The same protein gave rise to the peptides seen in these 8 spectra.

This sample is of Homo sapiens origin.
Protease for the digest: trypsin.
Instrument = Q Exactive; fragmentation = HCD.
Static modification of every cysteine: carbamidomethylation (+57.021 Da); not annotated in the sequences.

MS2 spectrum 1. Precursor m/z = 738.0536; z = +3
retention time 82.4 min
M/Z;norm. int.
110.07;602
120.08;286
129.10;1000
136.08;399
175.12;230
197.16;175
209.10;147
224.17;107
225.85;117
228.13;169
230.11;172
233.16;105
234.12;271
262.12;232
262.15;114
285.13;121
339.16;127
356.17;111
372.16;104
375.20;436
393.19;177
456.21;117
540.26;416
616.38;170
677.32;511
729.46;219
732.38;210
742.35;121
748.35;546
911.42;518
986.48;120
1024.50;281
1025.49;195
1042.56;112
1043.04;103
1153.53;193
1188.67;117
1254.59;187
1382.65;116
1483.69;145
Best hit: KLNFLITQTELYAHFMSR
P(correct): 99%
Assigned peaks: 175.12 y1, 262.15 y2, 393.19 y3, 540.26 y4, 677.32 y5, 339.16 y5^2+, 748.35 y6, 911.42 y7, 456.21 y7^2+, 1024.50 y8, 1153.53 y9, 1254.59 y10, 1382.65 y11, 1483.69 y12, 742.35 y12^2+, 616.38 b5, 729.46 b6, 262.12 y4-NH3^2+, 224.17 b2-H2O, 732.38 p-NH3^3+, 209.10 int. AH, 228.13 int. LN, 230.11 int. TQ, 285.13 int. HF, 356.17 int. AHF, 372.16 int. YAH, 375.20 int. LNF, 110.07 Imm-H, 120.08 Imm-F, 136.08 Imm-Y

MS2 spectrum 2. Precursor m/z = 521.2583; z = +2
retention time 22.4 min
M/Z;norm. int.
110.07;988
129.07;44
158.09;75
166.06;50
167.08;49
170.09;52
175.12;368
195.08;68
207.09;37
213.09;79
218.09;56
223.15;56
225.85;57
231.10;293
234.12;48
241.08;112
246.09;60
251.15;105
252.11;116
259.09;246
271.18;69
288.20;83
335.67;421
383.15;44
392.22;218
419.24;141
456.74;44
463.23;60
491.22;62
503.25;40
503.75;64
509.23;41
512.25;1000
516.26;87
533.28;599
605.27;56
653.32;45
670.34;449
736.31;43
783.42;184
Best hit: EELHNMLR
P(correct): 99%
Assigned peaks: 175.12 y1, 288.20 y2, 419.24 y3, 533.28 y4, 670.34 y5, 335.67 y5^2+, 783.42 y6, 392.22 y6^2+, 456.74 y7^2+, 259.09 b2, 509.23 b4, 158.09 y1-NH3, 271.18 y2-NH3, 516.26 y4-NH3, 653.32 y5-NH3, 241.08 b2-H2O, 491.22 b4-H2O, 605.27 b5-H2O, 736.31 b6-H2O, 231.10 a2, 512.25 p-H2O^2+, 218.09 int. NM-CO, 223.15 int. LH-CO, 246.09 int. NM, 251.15 int. LH, 252.11 int. HN, 383.15 int. HNM, 110.07 Imm-H

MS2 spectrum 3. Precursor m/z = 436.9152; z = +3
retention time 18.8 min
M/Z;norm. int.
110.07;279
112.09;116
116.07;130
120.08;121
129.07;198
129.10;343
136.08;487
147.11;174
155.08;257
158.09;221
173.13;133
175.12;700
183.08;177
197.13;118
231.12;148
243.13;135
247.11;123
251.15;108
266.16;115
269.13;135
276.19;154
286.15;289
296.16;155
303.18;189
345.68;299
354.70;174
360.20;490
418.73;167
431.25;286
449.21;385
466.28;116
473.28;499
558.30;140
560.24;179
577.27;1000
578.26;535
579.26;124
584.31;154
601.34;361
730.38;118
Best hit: KHLSIEQLNAR
P(correct): 99%
Assigned peaks: 175.12 y1, 360.20 y3, 473.28 y4, 601.34 y5, 730.38 y6, 266.16 b2, 466.28 b4, 354.70 b6^2+, 418.73 b7^2+, 158.09 y1-NH3, 584.31 y5-NH3, 110.07 Imm-H, 112.09 Imm-R-NH3

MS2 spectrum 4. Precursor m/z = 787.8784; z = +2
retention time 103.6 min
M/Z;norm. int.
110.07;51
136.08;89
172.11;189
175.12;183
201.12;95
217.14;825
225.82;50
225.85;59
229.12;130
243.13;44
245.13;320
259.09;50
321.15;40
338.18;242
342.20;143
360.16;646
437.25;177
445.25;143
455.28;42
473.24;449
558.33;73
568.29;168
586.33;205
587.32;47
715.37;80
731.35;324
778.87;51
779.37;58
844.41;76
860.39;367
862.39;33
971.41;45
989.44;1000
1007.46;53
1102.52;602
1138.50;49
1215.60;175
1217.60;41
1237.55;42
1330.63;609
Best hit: MIDLLEEYMVYR
P(correct): 99%
Assigned peaks: 175.12 y1, 338.18 y2, 437.25 y3, 568.29 y4, 731.35 y5, 860.39 y6, 989.44 y7, 1102.52 y8, 1215.60 y9, 1330.63 y10, 245.13 b2, 360.16 b3, 473.24 b4, 586.33 b5, 715.37 b6, 844.41 b7, 321.15 y2-NH3, 217.14 a2, 445.25 a4, 558.33 a5, 778.87 p-H2O^2+, 779.37 p-NH3^2+, 201.12 int. ID-CO, 229.12 int. ID, 243.13 int. LE, 259.09 int. EE, 342.20 int. IDL, 455.28 int. IDLL, 136.08 Imm-Y

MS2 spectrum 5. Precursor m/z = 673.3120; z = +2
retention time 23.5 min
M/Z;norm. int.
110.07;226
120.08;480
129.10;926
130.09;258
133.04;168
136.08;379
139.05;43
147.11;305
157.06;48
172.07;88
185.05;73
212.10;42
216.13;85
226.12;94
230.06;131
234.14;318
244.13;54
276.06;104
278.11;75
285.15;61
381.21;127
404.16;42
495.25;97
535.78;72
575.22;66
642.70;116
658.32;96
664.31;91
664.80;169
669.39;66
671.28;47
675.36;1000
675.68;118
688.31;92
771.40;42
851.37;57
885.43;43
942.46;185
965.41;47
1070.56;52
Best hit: CDKGNLYNFSK
P(correct): 99%
Assigned peaks: 147.11 y1, 234.14 y2, 381.21 y3, 495.25 y4, 658.32 y5, 771.40 y6, 885.43 y7, 942.46 y8, 1070.56 y9, 535.78 y9^2+, 276.06 b2, 404.16 b3, 575.22 b5, 688.31 b6, 851.37 b7, 965.41 b8, 129.10 y1-H2O, 130.09 y1-NH3, 216.13 y2-H2O, 671.28 b6-NH3, 133.04 a1, 664.31 p-H2O^2+, 664.80 p-NH3^2+, 172.07 int. GN, 244.13 int. DK, 278.11 int. YN, 285.15 int. GNL, 120.08 Imm-F, 136.08 Imm-Y

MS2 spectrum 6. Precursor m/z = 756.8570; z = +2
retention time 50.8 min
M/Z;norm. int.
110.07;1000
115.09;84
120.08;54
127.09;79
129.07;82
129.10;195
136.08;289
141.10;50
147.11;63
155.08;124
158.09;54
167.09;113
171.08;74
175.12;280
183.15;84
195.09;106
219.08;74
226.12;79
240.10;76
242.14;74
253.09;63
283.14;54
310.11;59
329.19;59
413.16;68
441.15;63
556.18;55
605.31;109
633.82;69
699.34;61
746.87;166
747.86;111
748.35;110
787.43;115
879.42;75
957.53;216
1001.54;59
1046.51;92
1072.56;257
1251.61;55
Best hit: DMGHDGIQEEILR
P(correct): 99%
Assigned peaks: 175.12 y1, 787.43 y6, 957.53 y8, 1072.56 y9, 605.31 y10^2+, 633.82 y11^2+, 699.34 y12^2+, 441.15 b4, 556.18 b5, 158.09 y1-NH3, 219.08 a2, 413.16 a4, 747.86 p-H2O^2+, 748.35 p-NH3^2+, 167.09 int. GH-CO, 195.09 int. GH, 253.09 int. HD, 310.11 int. GHD, 110.07 Imm-H

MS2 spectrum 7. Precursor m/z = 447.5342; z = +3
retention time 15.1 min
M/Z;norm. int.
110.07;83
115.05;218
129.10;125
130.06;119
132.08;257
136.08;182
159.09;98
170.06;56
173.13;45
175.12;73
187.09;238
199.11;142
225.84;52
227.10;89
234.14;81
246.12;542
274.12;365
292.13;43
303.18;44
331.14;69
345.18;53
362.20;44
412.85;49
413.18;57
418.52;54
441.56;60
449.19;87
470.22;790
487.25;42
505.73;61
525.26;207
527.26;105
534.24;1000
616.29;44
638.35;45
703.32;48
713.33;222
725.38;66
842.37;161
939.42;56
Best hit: SWGAPEGESHQR
P(correct): 99%
Assigned peaks: 175.12 y1, 303.18 y2, 527.26 y4, 713.33 y6, 842.37 y7, 939.42 y8, 470.22 y8^2+, 505.73 y9^2+, 534.24 y10^2+, 418.52 y11^3+, 274.12 b2, 331.14 b3, 246.12 a2, 199.11 int. PE-CO, 227.10 int. PE, 110.07 Imm-H, 159.09 Imm-W

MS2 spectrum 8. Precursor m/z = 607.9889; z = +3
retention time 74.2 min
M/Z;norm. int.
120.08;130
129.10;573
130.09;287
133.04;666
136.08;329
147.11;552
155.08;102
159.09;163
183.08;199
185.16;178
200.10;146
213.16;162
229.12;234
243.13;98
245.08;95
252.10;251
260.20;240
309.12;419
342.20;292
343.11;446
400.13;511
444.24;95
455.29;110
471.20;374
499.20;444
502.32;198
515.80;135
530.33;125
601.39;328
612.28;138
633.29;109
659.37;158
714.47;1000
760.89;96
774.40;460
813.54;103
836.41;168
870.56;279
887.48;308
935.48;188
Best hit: VKWQYMVLDEAQALK
P(correct): 99%
Assigned peaks: 147.11 y1, 260.20 y2, 530.33 y5, 659.37 y6, 774.40 y7, 887.48 y8, 444.24 y8^2+, 836.41 b6, 935.48 b7, 129.10 y1-H2O, 130.09 y1-NH3, 136.08 Imm-Y, 159.09 Imm-W

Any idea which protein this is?
Chromatin-remodeling ATPase INO80 (INO80, Q9ULG1).